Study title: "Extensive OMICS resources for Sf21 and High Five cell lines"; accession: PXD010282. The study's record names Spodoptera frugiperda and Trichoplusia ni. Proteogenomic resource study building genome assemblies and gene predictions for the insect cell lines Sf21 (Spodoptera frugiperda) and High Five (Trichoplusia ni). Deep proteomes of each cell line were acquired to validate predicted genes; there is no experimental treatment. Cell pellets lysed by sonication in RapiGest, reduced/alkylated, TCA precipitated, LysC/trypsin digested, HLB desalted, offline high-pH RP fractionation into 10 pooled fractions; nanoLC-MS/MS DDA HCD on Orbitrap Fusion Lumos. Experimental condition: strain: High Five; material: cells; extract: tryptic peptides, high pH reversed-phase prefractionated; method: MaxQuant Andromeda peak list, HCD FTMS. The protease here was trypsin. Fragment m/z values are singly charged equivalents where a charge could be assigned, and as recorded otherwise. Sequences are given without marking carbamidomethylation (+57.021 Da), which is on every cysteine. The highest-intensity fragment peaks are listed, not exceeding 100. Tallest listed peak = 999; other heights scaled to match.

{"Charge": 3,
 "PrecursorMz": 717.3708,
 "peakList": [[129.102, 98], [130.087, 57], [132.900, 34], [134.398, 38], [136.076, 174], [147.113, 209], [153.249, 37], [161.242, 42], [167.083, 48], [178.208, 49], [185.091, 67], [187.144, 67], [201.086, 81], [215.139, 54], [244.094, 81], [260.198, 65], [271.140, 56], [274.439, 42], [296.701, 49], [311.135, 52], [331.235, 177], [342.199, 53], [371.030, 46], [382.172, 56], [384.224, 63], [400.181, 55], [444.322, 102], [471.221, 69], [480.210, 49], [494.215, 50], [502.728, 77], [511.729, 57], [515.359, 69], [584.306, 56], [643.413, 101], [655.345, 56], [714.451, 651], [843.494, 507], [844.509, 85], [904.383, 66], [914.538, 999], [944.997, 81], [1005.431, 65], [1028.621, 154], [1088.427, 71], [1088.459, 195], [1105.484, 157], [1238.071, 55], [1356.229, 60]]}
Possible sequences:
#1 QEYKENETTLAEAQALAIK: 99%
PTMs: none; Calculated monoisotopic mass: 2149.0903 Da; Share of listed intensity explained: 72%; Measured neutral mass: 2149.091 Da
Matched peaks: {"147.11": "y1+", "260.20": "y2+", "331.24": "y3+", "444.32": "y4+", "515.36": "y5+", "643.41": "y6+", "714.45": "y7+", "843.49": "y8+", "914.54": "y9+", "511.73": "b8++", "129.10": "y1-H2O+", "130.09": "y1-NH3+", "904.38": "b7-NH3+", "1005.43": "b8-NH3+", "502.73": "b8-H2O++", "1105.48": "b9-H2O+", "187.14": "internal TL-CO", "201.09": "internal AE", "215.14": "internal TL", "244.09": "internal EN", "271.14": "internal AQA", "384.22": "internal AQAL", "400.18": "internal AEAQ", "136.08": "immonium Y"}